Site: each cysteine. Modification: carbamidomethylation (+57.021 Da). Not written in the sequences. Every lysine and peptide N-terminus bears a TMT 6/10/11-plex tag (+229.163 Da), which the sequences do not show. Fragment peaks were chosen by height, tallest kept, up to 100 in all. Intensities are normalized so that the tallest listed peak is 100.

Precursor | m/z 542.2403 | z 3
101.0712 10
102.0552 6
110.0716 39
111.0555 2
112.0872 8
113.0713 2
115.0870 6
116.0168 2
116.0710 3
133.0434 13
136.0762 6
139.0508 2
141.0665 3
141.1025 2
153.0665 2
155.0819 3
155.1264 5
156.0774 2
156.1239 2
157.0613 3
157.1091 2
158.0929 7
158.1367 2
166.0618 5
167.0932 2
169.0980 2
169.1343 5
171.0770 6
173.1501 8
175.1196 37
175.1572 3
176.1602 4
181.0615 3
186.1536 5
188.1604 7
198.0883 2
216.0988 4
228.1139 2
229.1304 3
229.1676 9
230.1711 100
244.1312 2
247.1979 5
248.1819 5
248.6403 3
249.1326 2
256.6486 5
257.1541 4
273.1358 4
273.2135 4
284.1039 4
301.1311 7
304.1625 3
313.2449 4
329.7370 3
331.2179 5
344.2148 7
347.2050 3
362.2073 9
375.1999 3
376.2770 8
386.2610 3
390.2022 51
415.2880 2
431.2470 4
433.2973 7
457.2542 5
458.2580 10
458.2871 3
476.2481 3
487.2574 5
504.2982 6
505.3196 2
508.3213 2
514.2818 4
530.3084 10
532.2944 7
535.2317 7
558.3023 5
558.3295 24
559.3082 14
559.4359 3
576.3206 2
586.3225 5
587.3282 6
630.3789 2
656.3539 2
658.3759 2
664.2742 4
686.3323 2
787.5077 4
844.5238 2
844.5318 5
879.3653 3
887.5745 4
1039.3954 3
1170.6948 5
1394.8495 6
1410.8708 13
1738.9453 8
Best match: CPVCSQECAER
Assignment confidence: 99%
Elemental formula: C60[13C]4H106N19[15N]O23S3
Calculated mass: 1623.7006 Da
Precursor mass error: -1.0 ppm
Backbone bonds with an ion: 9 of 10
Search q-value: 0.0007
From protein: Transcription intermediary factor 1-alpha (TRIM24, O15164)
Species: Homo sapiens
Residues whose order the peaks leave open: S5-Q6
Ion assignments: 101.07 -> immonium Q, 102.06 -> immonium E, 112.09 -> immonium R-17, 133.04 -> immonium C(cam), 157.11 -> y1-18, 158.09 -> y1-17, 175.12 -> y1, 230.17 -> cleaved tag, 304.16 -> y2, 362.21 -> a1, 375.20 -> y3, 390.20 -> b1, 487.26 -> b2, 535.23 -> y4, 558.33 -> a3, 586.32 -> b3, 664.27 -> y5, 879.37 -> y7, 1039.40 -> y8

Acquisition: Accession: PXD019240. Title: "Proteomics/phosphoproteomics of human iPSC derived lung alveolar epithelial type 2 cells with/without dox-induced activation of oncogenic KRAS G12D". The sample was sourced from Homo sapiens. The sample: strain: iPSC line with NKX2-1 GFP and SFTPC tdTomato reporters; material: iPSC-derived alveolar epithelial type 2 cells; genotype: doxycycline-inducible KRAS G12D in AAVS1; extract: whole proteome; tmt mix: doxycycline vs vehicle. Proteins were cut into peptides with trypsin. MS used: Q Exactive HF-X. These are deconvoluted peaks, so an ion of higher charge, the precursor included, can appear at its 1+ m/z.